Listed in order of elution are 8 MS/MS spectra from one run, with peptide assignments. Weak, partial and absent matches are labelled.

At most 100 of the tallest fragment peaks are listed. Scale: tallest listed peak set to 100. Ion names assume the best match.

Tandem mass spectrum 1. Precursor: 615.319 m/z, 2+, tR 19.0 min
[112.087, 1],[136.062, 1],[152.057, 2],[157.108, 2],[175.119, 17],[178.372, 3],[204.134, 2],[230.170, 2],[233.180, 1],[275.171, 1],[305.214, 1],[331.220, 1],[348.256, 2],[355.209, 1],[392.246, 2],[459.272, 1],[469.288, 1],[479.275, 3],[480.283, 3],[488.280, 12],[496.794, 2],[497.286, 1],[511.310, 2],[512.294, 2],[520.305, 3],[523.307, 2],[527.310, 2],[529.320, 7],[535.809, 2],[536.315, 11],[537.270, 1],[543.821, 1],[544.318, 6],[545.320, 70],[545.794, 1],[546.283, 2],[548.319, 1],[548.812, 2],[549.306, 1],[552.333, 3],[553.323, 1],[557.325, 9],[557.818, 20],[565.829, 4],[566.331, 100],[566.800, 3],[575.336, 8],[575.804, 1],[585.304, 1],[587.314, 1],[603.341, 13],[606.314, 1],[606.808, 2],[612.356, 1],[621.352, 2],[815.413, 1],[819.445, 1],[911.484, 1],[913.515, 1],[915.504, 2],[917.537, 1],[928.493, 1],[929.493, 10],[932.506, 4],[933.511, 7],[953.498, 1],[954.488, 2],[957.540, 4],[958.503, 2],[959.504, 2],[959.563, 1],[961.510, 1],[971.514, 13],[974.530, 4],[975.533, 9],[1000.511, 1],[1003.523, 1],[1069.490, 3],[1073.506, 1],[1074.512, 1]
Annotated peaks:
ion	m/z
y1 +R	175.119
y2 +R	331.220
y4 +PT	529.320
b1 +(tmtpro)-S	392.246
b2 +Q	520.305
y1-H2O	157.108
y4-H2O	511.310
y4-NH3	512.294
y5-H3PO4	612.356
b3-H3PO4	603.341
b6-H3PO4	957.540
b6-H3PO4++	479.275
precursor-H3PO4++	566.331
precursor-H2O++	606.314
precursor-NH3++	606.808
int(PTR)	355.209
R-NH3 immonium	112.087
intact tag	305.214
Peptide: (tmtpro)-SQT(ph)PTRR, high, 95%
Matched intensity: 39%

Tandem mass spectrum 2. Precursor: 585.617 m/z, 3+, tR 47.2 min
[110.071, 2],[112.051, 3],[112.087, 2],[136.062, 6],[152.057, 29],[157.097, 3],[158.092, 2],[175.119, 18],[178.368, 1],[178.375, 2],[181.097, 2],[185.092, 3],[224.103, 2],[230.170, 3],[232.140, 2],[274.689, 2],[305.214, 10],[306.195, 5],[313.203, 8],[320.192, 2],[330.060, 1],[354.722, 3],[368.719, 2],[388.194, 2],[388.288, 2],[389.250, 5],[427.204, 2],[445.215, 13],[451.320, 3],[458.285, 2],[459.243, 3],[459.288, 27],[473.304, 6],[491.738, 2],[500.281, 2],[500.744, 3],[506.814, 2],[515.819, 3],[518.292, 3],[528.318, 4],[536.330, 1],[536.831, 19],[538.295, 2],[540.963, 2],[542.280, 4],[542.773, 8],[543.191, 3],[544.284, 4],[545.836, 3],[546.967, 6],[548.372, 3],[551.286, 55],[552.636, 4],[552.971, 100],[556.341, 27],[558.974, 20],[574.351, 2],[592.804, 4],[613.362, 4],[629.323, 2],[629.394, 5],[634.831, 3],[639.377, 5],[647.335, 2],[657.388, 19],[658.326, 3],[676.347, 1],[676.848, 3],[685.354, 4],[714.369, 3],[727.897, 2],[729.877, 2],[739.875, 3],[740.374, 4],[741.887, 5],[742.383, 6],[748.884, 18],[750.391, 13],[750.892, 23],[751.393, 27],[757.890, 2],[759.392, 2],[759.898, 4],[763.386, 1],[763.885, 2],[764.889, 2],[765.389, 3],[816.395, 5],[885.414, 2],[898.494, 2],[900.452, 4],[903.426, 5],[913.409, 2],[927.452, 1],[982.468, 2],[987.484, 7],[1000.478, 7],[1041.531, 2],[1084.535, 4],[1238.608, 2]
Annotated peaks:
ion	m/z
y1 +R	175.119
y2 +G	232.140
y5 +GSS(ph)	543.191
b2 +(tmtpro)-PG	459.288
b3 +P	556.341
b4 +T	657.388
b7 +PSG	898.494
y1-NH3	158.092
y4-H3PO4	388.194
y5-H3PO4	445.215
y6-H3PO4	544.284
y7-H3PO4	658.326
y9-H3PO4	816.395
y10-H3PO4	903.426
y11-H3PO4	1000.478
y11-H3PO4++	500.744
b4-H2O	639.377
a4	629.394
R-NH3 immonium	112.087
intact tag	305.214
Peptide: (tmtpro)-PGPTPSGTNVGSS(ph)GR, low, 55%; or (tmtpro)-PGPTPSGTNVGS(ph)SGR, low, 45%
The site of the modification is ambiguous.

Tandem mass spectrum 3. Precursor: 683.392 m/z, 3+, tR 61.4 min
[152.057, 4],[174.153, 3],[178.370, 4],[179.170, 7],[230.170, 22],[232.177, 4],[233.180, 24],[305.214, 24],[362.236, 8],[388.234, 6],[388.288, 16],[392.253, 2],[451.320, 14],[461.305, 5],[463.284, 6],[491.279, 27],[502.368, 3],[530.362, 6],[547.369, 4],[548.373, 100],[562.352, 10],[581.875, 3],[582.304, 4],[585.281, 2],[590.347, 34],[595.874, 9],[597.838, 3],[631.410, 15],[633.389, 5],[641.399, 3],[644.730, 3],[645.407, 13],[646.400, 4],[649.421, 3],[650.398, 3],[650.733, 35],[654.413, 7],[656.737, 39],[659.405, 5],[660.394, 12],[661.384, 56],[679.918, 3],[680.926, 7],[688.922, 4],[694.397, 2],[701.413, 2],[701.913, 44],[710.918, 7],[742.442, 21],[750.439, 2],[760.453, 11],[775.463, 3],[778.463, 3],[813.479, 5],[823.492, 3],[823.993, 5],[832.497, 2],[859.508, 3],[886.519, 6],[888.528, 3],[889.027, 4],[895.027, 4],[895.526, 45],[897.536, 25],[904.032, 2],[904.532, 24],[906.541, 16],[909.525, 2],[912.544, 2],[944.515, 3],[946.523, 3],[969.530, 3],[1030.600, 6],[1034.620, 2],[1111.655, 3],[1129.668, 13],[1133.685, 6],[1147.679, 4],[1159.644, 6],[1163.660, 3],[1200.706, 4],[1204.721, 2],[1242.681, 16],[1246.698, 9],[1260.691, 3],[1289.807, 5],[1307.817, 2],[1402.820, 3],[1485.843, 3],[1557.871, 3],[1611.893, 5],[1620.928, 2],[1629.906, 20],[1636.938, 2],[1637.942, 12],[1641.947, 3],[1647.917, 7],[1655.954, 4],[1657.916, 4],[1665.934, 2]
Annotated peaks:
ion	m/z
y1 +K(tmtpro)	451.320
y2 +P	548.373
y6++	694.397
b1 +(tmtpro)-G	362.236
b2 +E	491.279
b3 +V	590.347
b4 +A	661.384
b6++ +PK(tmtpro)	595.874
b7++ +E	660.394
y2-H2O	530.362
y3-H3PO4	631.410
y4-H3PO4	760.453
y6-H3PO4	1289.807
y6-H3PO4++	645.407
y7-H3PO4++	680.926
b8-H3PO4	1402.820
b8-H3PO4++	701.913
b9-H3PO4++	750.439
a2	463.284
a3	562.352
a4	633.389
precursor-H3PO4+++	650.733
int(PK(tmtpro)E)	659.405
intact tag	305.214
Peptide: (tmtpro)-GEVAPK(tmtpro)ET(ph)PK(tmtpro), very high, 99%
Matched intensity: 46%

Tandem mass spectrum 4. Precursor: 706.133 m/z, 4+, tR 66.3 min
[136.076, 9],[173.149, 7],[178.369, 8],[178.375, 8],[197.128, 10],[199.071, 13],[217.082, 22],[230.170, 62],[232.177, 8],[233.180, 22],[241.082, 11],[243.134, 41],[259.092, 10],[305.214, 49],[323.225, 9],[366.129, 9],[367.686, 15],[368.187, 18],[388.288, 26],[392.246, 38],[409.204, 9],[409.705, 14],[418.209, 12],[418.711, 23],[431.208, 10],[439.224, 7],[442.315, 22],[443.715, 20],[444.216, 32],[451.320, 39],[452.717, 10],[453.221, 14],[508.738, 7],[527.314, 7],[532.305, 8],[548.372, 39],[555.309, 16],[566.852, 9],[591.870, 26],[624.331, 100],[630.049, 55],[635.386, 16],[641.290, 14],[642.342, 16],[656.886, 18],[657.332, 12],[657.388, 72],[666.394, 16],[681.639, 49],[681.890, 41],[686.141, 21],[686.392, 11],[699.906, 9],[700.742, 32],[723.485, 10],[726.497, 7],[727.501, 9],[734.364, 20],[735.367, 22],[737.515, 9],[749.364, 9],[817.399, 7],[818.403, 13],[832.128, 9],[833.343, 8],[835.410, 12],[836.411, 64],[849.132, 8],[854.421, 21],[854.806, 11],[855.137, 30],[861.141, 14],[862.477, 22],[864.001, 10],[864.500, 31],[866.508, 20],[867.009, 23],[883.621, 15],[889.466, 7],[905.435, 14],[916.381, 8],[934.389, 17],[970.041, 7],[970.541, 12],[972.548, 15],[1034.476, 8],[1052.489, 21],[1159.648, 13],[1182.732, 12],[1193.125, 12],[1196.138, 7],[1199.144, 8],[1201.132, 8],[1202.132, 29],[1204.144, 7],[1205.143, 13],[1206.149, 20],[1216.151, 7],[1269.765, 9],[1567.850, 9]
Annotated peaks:
ion	m/z
y1 +K(tmtpro)	451.320
y2 +K(tmtpro)	883.621
y2++	442.315
y5 +PSD	1182.732
y5++	591.870
y6 +S	1269.765
y6++	635.386
y7++ +E	699.906
y9+++ +GK(tmtpro)	630.049
y11+++ +PD	700.742
b1 +(tmtpro)-S	392.246
b2 +Y	555.309
b5 +S(ph)PD	934.389
b3-H3PO4	624.331
b5-H3PO4	836.411
b5-H2O	916.381
a2	527.314
precursor-H3PO4++++	681.639
Y immonium	136.076
intact tag	305.214
precursor-H3PO4++++ 13C	681.890
Peptide: (tmtpro)-SYS(ph)PDGK(tmtpro)ESPSDK(tmtpro)K(tmtpro), very high, 99%
Matched intensity: 34%

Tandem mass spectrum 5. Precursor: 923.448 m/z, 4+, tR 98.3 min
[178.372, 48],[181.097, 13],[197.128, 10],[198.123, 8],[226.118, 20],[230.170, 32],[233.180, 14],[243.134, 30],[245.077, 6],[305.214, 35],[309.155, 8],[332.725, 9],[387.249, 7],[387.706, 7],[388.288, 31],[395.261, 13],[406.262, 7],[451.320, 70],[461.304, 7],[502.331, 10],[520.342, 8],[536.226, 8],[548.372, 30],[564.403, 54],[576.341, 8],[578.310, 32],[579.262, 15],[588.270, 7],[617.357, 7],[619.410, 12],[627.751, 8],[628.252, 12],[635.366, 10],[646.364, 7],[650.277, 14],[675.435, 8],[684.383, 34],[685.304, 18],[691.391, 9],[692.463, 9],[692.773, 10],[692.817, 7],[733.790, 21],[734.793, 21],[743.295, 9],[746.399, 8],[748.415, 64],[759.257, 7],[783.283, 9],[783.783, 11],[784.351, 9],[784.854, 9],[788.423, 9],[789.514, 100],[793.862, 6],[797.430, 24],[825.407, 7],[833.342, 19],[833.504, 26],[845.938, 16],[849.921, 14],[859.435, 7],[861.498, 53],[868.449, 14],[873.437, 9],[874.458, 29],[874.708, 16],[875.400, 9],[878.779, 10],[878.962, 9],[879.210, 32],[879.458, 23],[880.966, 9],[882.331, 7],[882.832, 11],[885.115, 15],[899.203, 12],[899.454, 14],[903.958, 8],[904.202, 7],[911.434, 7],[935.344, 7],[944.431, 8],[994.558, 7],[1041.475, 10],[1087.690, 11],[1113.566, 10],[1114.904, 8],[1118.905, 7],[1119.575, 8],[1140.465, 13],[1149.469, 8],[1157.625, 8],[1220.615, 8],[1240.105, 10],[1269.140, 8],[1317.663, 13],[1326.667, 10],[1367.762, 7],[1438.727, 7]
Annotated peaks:
ion	m/z
y3++ +GK(tmtpro)R	332.725
y6 +NSE	994.558
y7 +Y	1157.625
y9 +PI	1367.762
y9++	684.383
y11++ +PE	797.430
b1 +(tmtpro)-T	406.262
b3 +GD	578.310
b4 +L	691.391
b5 +G	748.415
b6 +I	861.498
y11-H2O++	788.423
b14-H3PO4++	868.449
a6	833.504
intact tag	305.214
Peptide: (tmtpro)-TGDLGIPPNPEDRS(ph)PS(ph)PEPIYNSEGK(tmtpro)R, high, 90%
Matched intensity: 22%

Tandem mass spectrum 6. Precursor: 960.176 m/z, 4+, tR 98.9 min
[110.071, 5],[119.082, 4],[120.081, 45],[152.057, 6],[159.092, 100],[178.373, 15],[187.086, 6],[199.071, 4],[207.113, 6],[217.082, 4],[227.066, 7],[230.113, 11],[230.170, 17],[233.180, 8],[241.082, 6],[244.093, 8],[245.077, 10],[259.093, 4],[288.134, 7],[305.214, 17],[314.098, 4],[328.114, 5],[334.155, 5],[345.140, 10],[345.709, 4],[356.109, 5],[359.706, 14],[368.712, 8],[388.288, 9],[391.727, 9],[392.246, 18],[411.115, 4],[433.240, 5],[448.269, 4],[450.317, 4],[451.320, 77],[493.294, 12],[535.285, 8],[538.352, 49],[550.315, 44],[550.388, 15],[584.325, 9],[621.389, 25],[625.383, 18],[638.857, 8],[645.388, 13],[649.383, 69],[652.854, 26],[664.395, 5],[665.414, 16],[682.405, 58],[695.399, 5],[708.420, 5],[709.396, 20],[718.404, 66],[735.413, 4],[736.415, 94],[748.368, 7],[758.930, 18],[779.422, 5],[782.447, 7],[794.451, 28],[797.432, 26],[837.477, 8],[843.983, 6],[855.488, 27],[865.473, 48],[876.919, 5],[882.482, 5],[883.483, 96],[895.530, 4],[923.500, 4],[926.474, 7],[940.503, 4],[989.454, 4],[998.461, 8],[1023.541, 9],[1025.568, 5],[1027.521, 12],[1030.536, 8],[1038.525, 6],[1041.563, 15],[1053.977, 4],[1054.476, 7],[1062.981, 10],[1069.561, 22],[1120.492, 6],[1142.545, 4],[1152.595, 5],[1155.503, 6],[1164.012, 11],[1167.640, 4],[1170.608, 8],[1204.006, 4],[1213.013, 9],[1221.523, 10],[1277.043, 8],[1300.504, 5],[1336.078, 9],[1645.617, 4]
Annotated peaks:
ion	m/z
y1 +K(tmtpro)	451.320
y2 +S	538.352
y3 +S	625.383
y4 +G	682.405
y5 +D	797.432
y6 +E	926.474
y7 +T	1027.521
y8 +D	1142.545
b1 +(tmtpro)-S	392.246
b2 +T	493.294
b3 +G	550.315
b4 +V	649.383
b5 +S	736.415
b6 +F	883.483
b7 +W	1069.561
b8 +T	1170.608
y4-H2O	664.395
y5-H2O	779.422
y11-H3PO4++	748.368
y13-H3PO4++	876.919
y15-H3PO4++	998.461
y16-H3PO4++	1062.981
y17-H3PO4++	1120.492
y18-H3PO4++	1164.012
y19-H3PO4++	1221.523
y21-H3PO4++	1336.078
b5-H2O	718.404
b6-H2O	865.473
b8-H2O	1152.595
a4	621.389
a5	708.420
a6	855.488
a7	1041.563
int(DT-H2O)	199.071
int(DT)	217.082
int(DE-H2O)	227.066
int(TQ)	230.113
int(QD)	244.093
int(DE)	245.077
int(WT)	288.134
int(FW)	334.155
int(TQD)	345.140
F immonium	120.081
W immonium	159.092
intact tag	305.214
Peptide: (tmtpro)-STGVSFWTQDSDENEQERQS(ph)DTEDGSSK(tmtpro), very high, 98%
Matched intensity: 71%

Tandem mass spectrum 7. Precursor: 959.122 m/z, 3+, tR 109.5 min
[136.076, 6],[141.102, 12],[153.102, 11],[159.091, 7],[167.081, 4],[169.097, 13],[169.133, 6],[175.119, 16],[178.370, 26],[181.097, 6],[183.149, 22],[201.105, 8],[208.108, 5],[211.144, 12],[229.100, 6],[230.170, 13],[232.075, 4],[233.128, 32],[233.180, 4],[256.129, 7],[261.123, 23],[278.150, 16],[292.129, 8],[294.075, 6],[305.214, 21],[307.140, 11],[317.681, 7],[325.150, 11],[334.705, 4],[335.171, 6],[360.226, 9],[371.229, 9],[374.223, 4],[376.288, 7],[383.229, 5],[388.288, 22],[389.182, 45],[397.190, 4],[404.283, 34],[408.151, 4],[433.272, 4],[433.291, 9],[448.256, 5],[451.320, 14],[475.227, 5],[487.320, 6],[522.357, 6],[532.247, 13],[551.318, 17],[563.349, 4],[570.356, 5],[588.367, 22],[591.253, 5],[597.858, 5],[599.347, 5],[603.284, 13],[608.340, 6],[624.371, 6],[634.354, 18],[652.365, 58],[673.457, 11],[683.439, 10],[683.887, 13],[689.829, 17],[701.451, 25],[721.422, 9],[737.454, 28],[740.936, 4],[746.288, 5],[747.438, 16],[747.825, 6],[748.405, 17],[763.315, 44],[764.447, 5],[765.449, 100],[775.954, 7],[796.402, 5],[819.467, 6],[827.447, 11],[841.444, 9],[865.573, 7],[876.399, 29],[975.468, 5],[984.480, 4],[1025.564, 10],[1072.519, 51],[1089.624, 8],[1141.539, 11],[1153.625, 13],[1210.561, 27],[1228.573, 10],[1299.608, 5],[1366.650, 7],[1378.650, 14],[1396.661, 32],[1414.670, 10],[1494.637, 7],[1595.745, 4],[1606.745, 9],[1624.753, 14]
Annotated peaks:
ion	m/z
y1 +R	175.119
y4 +GQD	475.227
y5 +G	532.247
y6 +A	603.284
y7 +C(cam)	763.315
y8 +I	876.399
y9 +V	975.468
y10 +P	1072.519
y14	1494.637
y14++	747.825
b1 +(tmtpro)-V	404.283
b2 +M(ox)	551.318
b3 +T	652.365
b4 +I	765.449
b6 +PY	1025.564
b7 +Q	1153.625
y7-NH3	746.288
y11-H3PO4	1141.539
y12-H3PO4	1228.573
y13-H3PO4	1299.608
y14-H3PO4	1396.661
y16-H3PO4	1624.753
b2-CH4SO	487.320
b3-CH4SO	588.367
b3-H2O	634.354
b4-CH4SO	701.451
b4-H2O	747.438
b7-CH4SO	1089.624
a1	376.288
a3	624.371
a4	737.454
int(PA-CO)	141.102
int(PA)	169.097
int(IP-CO)	183.149
int(PM-CO)	201.105
int(IP)	211.144
int(PM)	229.100
int(C(cam)A)	232.075
int(PY-CO)	233.128
int(PAS)	256.129
int(PY)	261.123
int(YQ)	292.129
int(PYQ)	389.182
int(PMPA)	397.190
Y immonium	136.076
intact tag	305.214
Peptide: (tmtpro)-VM(ox)TIPYQPMPASS(ph)PVIC(cam)AGGQDR, high, 95%; or (tmtpro)-VM(ox)TIPYQPMPAS(ph)SPVIC(cam)AGGQDR, very low, 5%
The site of the modification is ambiguous.
Matched intensity: 65%

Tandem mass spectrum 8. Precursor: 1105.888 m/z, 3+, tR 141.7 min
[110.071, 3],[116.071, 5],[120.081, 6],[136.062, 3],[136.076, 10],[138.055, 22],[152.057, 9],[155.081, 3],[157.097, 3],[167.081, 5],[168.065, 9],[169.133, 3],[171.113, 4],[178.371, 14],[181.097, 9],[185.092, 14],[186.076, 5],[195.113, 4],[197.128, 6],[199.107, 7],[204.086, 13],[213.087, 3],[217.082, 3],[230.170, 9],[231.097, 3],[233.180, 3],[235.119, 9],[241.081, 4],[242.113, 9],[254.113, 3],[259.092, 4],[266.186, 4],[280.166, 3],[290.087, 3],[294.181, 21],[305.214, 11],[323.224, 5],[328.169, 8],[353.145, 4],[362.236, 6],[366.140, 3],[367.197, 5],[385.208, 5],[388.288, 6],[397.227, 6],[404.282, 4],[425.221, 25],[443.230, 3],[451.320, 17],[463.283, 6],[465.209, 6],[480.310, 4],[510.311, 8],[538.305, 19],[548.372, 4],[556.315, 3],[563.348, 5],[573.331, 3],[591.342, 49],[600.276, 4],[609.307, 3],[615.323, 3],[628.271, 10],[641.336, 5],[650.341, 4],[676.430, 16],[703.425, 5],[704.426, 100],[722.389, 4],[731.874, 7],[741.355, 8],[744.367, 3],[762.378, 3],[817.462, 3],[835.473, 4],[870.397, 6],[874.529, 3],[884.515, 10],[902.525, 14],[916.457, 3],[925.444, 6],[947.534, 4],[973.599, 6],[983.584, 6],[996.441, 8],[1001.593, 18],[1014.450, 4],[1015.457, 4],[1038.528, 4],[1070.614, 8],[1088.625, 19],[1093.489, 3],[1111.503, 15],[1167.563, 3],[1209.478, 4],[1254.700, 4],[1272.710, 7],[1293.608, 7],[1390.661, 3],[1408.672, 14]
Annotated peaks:
ion	m/z
y1 +P	116.071
y10	1209.478
b1 +(tmtpro)-G	362.236
b2 +T	463.283
b3 +Q	591.342
b4 +L	704.426
b6 +PT	902.525
b7 +V	1001.593
b8 +S	1088.625
b10 +PS	1272.710
y2-H3PO4	185.092
y3-H3PO4	242.113
y9-H3PO4	1014.450
y10-H3PO4	1111.503
y13-H3PO4	1408.672
b3-H2O	573.331
b6-H2O	884.515
b7-H2O	983.584
b8-H2O	1070.614
b10-H2O	1254.700
a3	563.348
a4	676.430
a6	874.529
a7	973.599
int(PV-CO)	169.133
int(PT-CO)	171.113
int(PT-H2O)	181.097
int(PP)	195.113
int(PV)	197.128
int(PT)	199.107
int(TE-H2O)	213.087
int(TE)	231.097
int(PH)	235.119
int(PPV)	294.181
int(PVM)	328.169
int(PTVS)	385.208
int(PPVM)	425.221
int(MIPT)	443.230
int(PHTE)	465.209
int(PPVMI)	538.305
int(PSPPVM)	609.307
int(PHTEY)	628.271
int(PHTEYI)	741.355
H immonium	110.071
Y immonium	136.076
intact tag	305.214
y9-H3PO4 13C	1015.457
Peptide: (tmtpro)-GTQLPTVSPSPPVMIPTVPHTEYIEGS(ph)P, high, 90%; or (tmtpro)-GTQLPTVSPSPPVMIPTVPHT(ph)EYIEGSP, very low, 5%
The site of the modification is ambiguous.
Matched intensity: 65%

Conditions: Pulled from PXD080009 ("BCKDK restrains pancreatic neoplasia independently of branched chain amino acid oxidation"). The biological material was derived from Mus musculus. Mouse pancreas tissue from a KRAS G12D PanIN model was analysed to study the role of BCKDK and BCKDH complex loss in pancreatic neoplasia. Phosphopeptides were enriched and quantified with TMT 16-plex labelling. Pancreas ground under liquid nitrogen, lysed with SDC, S-trap tryptic digestion, TMTpro 16-plex labelling, Fe-NTA phosphopeptide enrichment, nanoLC Orbitrap Fusion Lumos with FAIMS, DDA hrMS2. Sample details: material: pancreas tissue; extract: phosphopeptide enrichment (Fe-NTA). The protease used was trypsin. Spectra were acquired by HCD fragmentation; the instrument was Orbitrap Fusion Lumos.